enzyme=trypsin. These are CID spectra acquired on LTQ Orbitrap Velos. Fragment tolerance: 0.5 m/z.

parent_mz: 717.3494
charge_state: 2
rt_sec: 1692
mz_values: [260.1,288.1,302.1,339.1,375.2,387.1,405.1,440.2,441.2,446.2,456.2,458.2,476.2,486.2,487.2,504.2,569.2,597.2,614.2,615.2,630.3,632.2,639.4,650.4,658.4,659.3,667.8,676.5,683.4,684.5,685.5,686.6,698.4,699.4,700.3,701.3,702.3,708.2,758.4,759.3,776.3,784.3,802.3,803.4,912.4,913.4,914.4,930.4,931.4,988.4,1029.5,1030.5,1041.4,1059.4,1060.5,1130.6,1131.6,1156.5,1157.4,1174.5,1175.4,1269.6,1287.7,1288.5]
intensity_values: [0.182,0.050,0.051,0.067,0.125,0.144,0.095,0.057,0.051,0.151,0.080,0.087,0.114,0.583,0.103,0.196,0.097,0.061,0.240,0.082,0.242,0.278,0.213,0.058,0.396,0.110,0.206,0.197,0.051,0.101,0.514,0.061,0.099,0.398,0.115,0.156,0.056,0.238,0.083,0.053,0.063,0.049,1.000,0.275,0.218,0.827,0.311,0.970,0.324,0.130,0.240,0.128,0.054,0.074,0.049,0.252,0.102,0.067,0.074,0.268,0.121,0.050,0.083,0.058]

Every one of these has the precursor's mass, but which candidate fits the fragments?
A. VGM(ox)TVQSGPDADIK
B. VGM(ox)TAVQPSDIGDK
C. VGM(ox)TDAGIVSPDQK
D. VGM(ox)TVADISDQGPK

A.

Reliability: 99%
Fragment matches: 260.1 [y2], 375.2 [y3], 387.1 [b4-H2O], 405.1 [b4], 446.2 [y4], 476.2 [a5], 486.2 [b5-H2O], 487.2 [b5-H2O 13C], 504.2 [b5], 614.2 [b6-H2O], 632.2 [b6], 639.4 [y12^2+], 658.4 [y6], 659.3 [y6 13C], 667.8 [y13^2+], 701.3 [b7-H2O], 708.2 [p-H2O^2+], 758.4 [b8-H2O], 776.3 [b8], 784.3 [y8-H2O], 802.3 [y8], 803.4 [y8 13C], 912.4 [y9-H2O], 913.4 [y9-NH3], 914.4 [y9-NH3 13C], 930.4 [y9], 931.4 [y9 13C], 988.4 [b10], 1029.5 [y10], 1030.5 [y10 13C], 1041.4 [b11-H2O], 1059.4 [b11], 1060.5 [b11 13C], 1130.6 [y11], 1131.6 [y11 13C], 1156.5 [b12-H2O], 1157.4 [b12-NH3], 1174.5 [b12], 1175.4 [b12 13C], 1269.6 [b13-H2O], 1287.7 [b13], 1288.5 [b13 13C]